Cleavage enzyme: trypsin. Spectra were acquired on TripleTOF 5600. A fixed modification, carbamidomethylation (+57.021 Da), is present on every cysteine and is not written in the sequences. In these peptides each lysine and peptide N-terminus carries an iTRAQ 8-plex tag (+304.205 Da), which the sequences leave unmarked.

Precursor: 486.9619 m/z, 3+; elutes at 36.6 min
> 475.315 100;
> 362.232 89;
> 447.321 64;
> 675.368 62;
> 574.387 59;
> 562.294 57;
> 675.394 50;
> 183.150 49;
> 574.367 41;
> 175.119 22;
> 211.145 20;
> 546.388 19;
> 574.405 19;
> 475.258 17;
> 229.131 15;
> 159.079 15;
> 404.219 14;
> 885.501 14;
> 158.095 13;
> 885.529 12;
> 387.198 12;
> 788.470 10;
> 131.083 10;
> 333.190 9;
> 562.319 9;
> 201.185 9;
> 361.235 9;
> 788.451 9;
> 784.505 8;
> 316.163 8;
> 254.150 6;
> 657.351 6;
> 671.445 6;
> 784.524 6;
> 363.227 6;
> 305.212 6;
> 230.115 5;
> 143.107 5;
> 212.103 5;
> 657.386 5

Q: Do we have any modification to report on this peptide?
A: No modification to report.

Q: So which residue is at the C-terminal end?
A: The residue is arginine (R).

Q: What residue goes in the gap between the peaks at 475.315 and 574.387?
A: The observed gap, 99.072, agrees with the residue mass of valine (V), 99.068.

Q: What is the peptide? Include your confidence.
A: GLVPILSAASAR (confidence 99%)

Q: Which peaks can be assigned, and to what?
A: 158.10 -> y_1-NH3; 175.12 -> y_1; 183.15 -> PI-CO internal; 211.15 -> PI internal; 212.10 -> SAA-H2O internal; 229.13 -> y_2-NH3; 230.12 -> SAA internal; 305.21 -> cleaved tag; 316.16 -> y_3-NH3; 333.19 -> y_3; 362.23 -> b_1; 387.20 -> y_4-NH3; 404.22 -> y_4; 447.32 -> a_2; 475.26 -> y_5; 475.32 -> b_2; 546.39 -> a_3; 562.29 -> y_6; 574.39 -> b_3; 671.45 -> b_4; 675.37 -> y_7; 784.52 -> b_5; 788.47 -> y_8; 885.53 -> y_9

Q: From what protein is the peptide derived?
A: Pyruvate kinase (Ahy_A04g020321, A0A445DHF2), residues 448 to 459.

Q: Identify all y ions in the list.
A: y1, y3, y4, y5, y6, y7, y8 and y9.

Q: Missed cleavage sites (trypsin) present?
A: No missed cleavages.

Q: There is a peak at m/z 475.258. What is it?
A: The ion observed at m/z 475.258 is y_5. It represents the last 5 residues (AASAR), charge 1+.